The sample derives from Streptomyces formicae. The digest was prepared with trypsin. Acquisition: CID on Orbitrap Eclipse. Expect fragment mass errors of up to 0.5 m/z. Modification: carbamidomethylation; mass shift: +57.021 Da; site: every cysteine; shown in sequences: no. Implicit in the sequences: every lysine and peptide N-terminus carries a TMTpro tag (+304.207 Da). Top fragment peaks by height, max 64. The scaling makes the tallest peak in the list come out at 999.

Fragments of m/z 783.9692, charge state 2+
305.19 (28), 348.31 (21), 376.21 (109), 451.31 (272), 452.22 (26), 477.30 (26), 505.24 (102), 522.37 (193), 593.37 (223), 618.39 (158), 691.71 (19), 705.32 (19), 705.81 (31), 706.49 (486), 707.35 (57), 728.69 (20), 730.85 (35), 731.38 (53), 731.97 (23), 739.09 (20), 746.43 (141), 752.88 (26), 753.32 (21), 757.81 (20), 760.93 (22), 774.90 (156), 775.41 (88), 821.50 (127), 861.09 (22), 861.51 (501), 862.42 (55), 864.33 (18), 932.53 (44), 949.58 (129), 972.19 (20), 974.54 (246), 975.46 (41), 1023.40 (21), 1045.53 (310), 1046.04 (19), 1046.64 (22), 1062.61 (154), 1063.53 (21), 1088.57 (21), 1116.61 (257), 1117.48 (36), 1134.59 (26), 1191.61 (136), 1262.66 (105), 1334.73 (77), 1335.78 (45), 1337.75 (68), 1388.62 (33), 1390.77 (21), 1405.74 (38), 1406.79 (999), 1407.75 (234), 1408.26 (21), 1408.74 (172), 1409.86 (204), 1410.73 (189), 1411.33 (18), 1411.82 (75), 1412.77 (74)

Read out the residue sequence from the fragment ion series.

Taking the precursor at m/z 783.9692 with its charge of 2+, we get a neutral mass of 1565.924 Da.

The y series goes from the C-terminus, and its starting value is water plus a proton (19.018):
y1 451.31: +432.29 = K(+304.21)
y2 522.37: +71.06 = A
y3 593.37: +71.00 = A
y4 706.49: +113.12 = L/I
y5 821.50: +115.01 = D
y6 949.58: +128.08 = Q
y7 1062.61: +113.03 = L/I
y8 1191.61: +129.00 = E
Taking the last y ion from MH+ leaves 375.32 = A with the terminal +304.21

b series, reading in from the N-terminus, initial value a proton (1.007):
b1 376.21: +375.20 = A with the terminal +304.21
b2 505.24: +129.03 = E
b3 618.39: +113.15 = L/I
b4 746.43: +128.04 = Q
b5 861.51: +115.08 = D
b6 974.54: +113.03 = L/I
b7 1045.53: +70.99 = A
b8 1116.61: +71.08 = A
From the final b ion to the full peptide (MH+, water subtracted): 432.31 = K(+304.21)

AELQDLAAK matches; calculated mass 1565.927 Da. These steps cannot tell L from I.

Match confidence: 99%
Peak labels:
- b5, 861.51
- y4, 706.49
- b7, 1045.53
- y1, 451.31
- b8, 1116.61
- b6, 974.54
- y3, 593.37
- y2, 522.37
- b3, 618.39
- precursor-H2O(2+), 774.90
- y7, 1062.61
- b4, 746.43
- y8, 1191.61
- y6, 949.58
- y5, 821.50
- b1, 376.21
- b2, 505.24
- y4+i, 707.35
- b5+i, 862.42
- y6-NH3, 932.53
- b6+i, 975.46
- b8+i, 1117.48
- a2, 477.30
- y1+i, 452.22
- a1, 348.31
- a8, 1088.57
- y7+i, 1063.53